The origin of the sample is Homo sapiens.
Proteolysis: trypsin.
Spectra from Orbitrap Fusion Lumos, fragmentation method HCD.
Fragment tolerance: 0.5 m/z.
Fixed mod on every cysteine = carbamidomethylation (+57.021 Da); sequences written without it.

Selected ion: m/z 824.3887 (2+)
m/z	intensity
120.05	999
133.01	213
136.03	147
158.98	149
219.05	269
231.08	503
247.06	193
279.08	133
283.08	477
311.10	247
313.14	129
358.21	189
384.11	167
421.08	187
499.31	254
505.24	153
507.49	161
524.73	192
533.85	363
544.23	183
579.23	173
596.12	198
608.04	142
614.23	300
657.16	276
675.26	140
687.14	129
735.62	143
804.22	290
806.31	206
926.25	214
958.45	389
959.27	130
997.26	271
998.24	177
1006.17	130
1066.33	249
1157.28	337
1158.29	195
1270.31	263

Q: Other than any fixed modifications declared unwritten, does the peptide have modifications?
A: No, none to report.

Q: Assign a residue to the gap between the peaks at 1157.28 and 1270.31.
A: It works out to 113.03, which fits leucine or isoleucine (L/I) (residue mass 113.08).

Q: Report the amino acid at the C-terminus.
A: L/I (leucine or isoleucine).

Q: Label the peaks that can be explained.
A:
231.08	y2 +VL
311.10	b2 +FY
499.31	b4 +TS
614.23	b5 +D
926.25	b8 +PSQ
997.26	b9 +A
1157.28	b10 +C
1270.31	b11 +L
596.12	b5-H2O
283.08	a2
384.11	a3
136.03	immonium Y
998.24	b9 M+1
1158.29	b10 M+1

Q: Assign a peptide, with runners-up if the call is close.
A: FYTSDPSQACLFVL (99%)

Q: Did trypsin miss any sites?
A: None present.

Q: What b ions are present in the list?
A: b2, b4, b5, b8, b9, b10 and b11.